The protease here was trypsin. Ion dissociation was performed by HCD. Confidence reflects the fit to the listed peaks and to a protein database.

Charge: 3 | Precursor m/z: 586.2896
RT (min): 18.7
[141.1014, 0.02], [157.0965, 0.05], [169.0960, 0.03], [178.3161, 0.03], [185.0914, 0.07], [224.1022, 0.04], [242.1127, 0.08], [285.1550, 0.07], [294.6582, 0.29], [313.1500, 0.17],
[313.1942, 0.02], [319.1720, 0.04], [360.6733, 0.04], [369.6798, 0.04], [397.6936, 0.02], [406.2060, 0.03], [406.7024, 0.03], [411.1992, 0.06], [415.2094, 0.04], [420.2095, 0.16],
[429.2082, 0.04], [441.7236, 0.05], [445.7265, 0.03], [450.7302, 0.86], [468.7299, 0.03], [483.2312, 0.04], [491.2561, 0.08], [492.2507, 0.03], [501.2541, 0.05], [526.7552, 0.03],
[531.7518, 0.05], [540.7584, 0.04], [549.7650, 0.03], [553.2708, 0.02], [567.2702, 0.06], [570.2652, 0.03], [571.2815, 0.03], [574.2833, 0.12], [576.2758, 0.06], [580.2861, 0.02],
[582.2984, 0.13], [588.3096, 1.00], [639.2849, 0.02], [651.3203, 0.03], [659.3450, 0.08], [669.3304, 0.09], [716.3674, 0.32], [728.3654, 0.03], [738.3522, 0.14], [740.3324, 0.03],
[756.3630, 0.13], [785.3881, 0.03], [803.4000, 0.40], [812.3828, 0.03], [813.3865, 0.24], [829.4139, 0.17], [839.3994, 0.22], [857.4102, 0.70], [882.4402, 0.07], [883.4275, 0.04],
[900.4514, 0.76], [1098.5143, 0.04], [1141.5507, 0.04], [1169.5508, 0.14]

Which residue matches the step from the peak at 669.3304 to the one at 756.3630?
Difference 87.0326, in line with serine (S) (residue mass 87.0320).

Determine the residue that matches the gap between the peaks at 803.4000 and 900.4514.
Between the peaks lies a gap of 97.0514, matching proline (P), for which the residue mass is 97.0528.

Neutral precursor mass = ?
The calculation (m/z − 1.00728) × 3 returns 1755.847 Da.

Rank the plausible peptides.
VGRGPDSSTPSGAPATGSR
Probability correct: 99%

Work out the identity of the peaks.
141.1014: internal AP-CO, 157.0965: b(2), 169.0960: internal AP, 185.0914: internal PS, 224.1022: internal PSG-H2O, 242.1127: internal PSG, 294.6582: y(6)(2+), 313.1500: internal PSGA, 313.1942: b(3), 319.1720: y(3), 369.6798: b(8)-H2O(2+), 429.2082: b(9)(2+), 441.7236: y(10)-H2O(2+), 450.7302: y(10)(2+), 468.7299: b(10)-H2O(2+), 491.2561: y(5), 492.2507: y(11)-H2O(2+), 501.2541: y(11)(2+), 540.7584: b(12)-H2O(2+), 549.7650: b(12)(2+), 553.2708: y(18)(3+), 571.2815: y(6)-NH3, 576.2758: b(13)-H2O(2+), 580.2861: parent-H2O(3+), 582.2984: b(6), 588.3096: y(6), 651.3203: b(7)-H2O, 659.3450: y(7), 669.3304: b(7), 716.3674: y(8), 728.3654: a(8), 738.3522: b(8)-H2O, 756.3630: b(8), 785.3881: y(9)-H2O, 803.4000: y(9), 829.4139: a(9), 839.3994: b(9)-H2O, 857.4102: b(9), 882.4402: y(10)-H2O, 883.4275: y(10)-NH3, 900.4514: y(10), 1098.5143: b(12), 1141.5507: a(13), 1169.5508: b(13)